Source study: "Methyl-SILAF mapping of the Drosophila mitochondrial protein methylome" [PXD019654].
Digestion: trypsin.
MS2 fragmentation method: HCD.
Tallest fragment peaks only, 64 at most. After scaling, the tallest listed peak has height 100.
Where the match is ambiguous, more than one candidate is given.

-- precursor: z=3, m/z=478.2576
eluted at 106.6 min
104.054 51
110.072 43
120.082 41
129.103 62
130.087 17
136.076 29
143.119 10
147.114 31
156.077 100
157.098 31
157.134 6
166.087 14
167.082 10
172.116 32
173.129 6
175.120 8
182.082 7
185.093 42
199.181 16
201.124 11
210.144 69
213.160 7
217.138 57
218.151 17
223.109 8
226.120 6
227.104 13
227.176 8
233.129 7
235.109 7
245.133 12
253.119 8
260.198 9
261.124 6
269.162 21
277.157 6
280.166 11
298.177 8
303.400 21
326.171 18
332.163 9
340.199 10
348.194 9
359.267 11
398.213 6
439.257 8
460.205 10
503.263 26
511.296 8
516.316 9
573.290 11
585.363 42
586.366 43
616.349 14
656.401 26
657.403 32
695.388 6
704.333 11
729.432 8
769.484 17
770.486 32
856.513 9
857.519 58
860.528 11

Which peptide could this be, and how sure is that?
MLSDKEIIYALH
Chance of being right: 99%

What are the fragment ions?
[(156.08, "y1"), (269.16, "y2"), (340.20, "y3"), (503.26, "y4"), (616.35, "y5"), (729.43, "y6"), (245.13, "b2"), (332.16, "b3"), (704.33, "b6"), (217.14, "a2"), (348.19, "internal IYA"), (460.21, "internal SDKE"), (104.05, "immonium M"), (110.07, "immonium H"), (136.08, "immonium Y")]

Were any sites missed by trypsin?
1 in total, after K5.